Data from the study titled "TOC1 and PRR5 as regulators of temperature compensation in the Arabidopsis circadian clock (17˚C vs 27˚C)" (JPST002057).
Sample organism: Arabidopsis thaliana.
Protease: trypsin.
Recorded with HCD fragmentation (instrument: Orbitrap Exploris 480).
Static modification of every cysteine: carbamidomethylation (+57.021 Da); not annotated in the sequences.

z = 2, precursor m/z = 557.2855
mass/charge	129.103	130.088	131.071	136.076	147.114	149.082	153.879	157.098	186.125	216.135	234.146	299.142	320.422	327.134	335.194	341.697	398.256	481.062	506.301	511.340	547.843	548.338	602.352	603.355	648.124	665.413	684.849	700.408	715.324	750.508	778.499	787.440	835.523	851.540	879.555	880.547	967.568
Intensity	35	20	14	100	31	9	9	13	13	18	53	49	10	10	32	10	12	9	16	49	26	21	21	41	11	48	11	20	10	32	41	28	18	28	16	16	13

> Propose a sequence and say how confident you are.
YYSPPPVYK - firm, 99%

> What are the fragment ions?
129.103 -> y1-H2O, 130.088 -> y1-NH3, 136.076 -> Y immonium, 147.114 -> y1, 299.142 -> a2, 327.134 -> b2, 506.301 -> y4, 603.355 -> y5, 700.408 -> y6, 787.440 -> y7

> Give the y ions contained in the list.
y1, y4, y5, y6 and y7.

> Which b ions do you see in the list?
b2.

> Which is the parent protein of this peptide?
Extensin-1 (EXT1, Q38913), residues 80 to 88; it is shared, with other genes numbering 2.